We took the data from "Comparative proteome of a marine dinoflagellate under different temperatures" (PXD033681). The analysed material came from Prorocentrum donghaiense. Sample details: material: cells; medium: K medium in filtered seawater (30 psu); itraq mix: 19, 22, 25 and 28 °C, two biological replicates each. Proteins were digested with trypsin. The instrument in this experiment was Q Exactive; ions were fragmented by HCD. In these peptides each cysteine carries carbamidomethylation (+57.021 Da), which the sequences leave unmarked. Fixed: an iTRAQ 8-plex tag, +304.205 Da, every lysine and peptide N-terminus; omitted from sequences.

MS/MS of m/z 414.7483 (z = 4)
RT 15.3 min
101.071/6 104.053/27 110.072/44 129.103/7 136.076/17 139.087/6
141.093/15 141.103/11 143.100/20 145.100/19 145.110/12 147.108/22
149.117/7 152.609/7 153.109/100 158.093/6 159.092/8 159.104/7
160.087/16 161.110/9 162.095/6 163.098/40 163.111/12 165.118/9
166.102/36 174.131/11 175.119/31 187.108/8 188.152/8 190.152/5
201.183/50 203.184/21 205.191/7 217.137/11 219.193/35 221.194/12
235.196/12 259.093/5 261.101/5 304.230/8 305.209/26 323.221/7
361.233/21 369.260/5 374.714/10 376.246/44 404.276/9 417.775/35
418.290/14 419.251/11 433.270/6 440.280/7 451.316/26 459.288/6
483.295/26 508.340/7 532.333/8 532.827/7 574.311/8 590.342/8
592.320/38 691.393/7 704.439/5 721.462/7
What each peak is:
y1 175.119
y4 721.462
y4++ 361.233
y5++ 417.775
y6++ 483.295
y7++ 532.827
y8++ 590.342
b1 376.246
b3 592.320
b4 691.393
y1-NH3 158.093
y4-NH3 704.439
b2-H2O 459.288
b3-H2O 574.311
Imm-M 104.053
whole tag 305.209
Peptide matches: {"ATDVMIGGKR": "firm, 99%"}
Formula: C57[13C]14H126N20[15N]2O20S | Monoisotopic mass: 1654.9650 Da | Order not fixed by the main ion series: G7-K9